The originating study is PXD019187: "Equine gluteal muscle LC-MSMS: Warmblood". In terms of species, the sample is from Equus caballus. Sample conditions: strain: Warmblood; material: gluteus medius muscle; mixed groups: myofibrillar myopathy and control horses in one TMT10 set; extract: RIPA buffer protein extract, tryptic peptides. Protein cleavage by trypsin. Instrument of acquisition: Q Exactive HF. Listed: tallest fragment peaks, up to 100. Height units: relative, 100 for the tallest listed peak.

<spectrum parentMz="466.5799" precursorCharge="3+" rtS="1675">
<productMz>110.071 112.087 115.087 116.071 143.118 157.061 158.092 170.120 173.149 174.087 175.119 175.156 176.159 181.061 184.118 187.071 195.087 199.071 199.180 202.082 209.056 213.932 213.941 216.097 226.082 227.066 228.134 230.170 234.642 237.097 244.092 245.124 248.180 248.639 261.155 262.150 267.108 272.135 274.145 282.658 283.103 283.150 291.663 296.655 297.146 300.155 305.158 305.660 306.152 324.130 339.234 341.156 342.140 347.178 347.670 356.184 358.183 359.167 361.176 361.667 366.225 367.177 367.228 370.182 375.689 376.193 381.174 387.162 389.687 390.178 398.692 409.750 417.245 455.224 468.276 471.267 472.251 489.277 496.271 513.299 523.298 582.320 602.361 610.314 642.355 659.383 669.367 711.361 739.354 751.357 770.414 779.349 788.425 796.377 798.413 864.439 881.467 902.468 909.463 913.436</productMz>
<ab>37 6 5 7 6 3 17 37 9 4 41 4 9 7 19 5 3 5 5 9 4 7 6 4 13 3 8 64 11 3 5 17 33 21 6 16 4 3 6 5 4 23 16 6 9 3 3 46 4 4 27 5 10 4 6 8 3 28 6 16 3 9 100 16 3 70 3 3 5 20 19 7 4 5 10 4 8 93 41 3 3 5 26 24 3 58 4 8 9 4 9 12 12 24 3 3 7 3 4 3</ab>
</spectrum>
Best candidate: [TMT6plex]-HENEGLINSR
Confidence in the match: 0.99
Mods: a TMT 6/10/11-plex tag on the N-terminus | Formula: C55[13C]4H97N18[15N]O20 | Calculated monoisotopic mass: 1396.7262 Da | Explained intensity: 75% | Cleavages seen: 9 of 9 | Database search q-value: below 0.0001 | Source protein: Protein phosphatase 1 regulatory subunit 3A (PPP1R3A, A0A5F5Q4B8) | Neutral mass: 1396.718 Da
Peak annotations: 175.119 -> y1+, 262.150 -> y2+, 376.193 -> y3+, 489.277 -> y4+, 602.361 -> y5+, 659.383 -> y6+, 788.425 -> y7+, 902.468 -> y8+, 367.228 -> b1+, 184.118 -> b1++, 496.271 -> b2+, 248.639 -> b2++, 610.314 -> b3+, 305.660 -> b3++, 739.354 -> b4+, 370.182 -> b4++, 796.377 -> b5+, 398.692 -> b5++, 909.463 -> b6+, 158.092 -> y1-NH3+, 245.124 -> y2-NH3+, 358.183 -> y3-H2O+, 359.167 -> y3-NH3+, 471.267 -> y4-H2O+, 472.251 -> y4-NH3+, 642.355 -> y6-NH3+, 770.414 -> y7-H2O+, 296.655 -> b3-H2O++, 297.146 -> b3-NH3++, 361.176 -> b4-H2O++, 361.667 -> b4-NH3++, 779.349 -> b5-NH3+, 389.687 -> b5-H2O++, 390.178 -> b5-NH3++, 339.234 -> a1+, 468.276 -> a2+, 582.320 -> a3+, 711.361 -> a4+, 881.467 -> a6+, 174.087 -> internal-NS-CO, 187.071 -> internal-EG, 202.082 -> internal-NS, 216.097 -> internal-EN-CO, 226.082 -> internal-EN-H2O, 228.134 -> internal-IN, 244.092 -> internal-EN, 300.155 -> internal-EGL, 110.071 -> Imm-H, 112.087 -> Imm-R-NH3, 230.170 -> whole tag